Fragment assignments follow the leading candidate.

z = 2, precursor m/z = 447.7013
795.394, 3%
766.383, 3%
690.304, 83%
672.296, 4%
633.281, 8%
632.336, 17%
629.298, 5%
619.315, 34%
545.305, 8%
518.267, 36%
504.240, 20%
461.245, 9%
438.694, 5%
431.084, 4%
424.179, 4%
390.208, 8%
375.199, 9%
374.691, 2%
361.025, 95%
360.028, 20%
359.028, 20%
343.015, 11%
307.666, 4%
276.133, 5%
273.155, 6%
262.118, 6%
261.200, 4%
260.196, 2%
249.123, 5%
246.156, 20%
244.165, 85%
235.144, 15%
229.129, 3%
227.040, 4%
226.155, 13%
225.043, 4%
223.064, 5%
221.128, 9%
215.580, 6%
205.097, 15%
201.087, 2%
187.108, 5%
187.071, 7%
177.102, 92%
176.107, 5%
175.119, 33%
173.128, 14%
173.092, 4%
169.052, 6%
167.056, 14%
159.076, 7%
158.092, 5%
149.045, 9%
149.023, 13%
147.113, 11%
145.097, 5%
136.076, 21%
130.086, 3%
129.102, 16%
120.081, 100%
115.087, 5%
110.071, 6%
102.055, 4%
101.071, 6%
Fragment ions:
175.119 → y1 +R
246.156 → y2 +A
375.199 → y3 +E
504.240 → y4 +E
633.281 → y5 +E
690.304 → y6 +G
205.097 → b2 +GF
262.118 → b3 +G
158.092 → y1-17
229.129 → y2-17
672.296 → y6-18
177.102 → a2
438.694 → precursor-18^2
102.055 → immonium E
120.081 → immonium F
Plausible peptides:
* GFGEEEAR [0.99]
Modifications: none
Formula: C37H55N11O15
Monoisotopic mass: 893.3879 Da
Error: +0.2 ppm
Share of listed intensity explained: 40%
Bonds covered: 6 of 7
Observed mass: 893.388 Da
Order not shown by the fragments: G1-F2

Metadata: Proteins were cut into peptides with trypsin. The measurements were made on Q Exactive HF.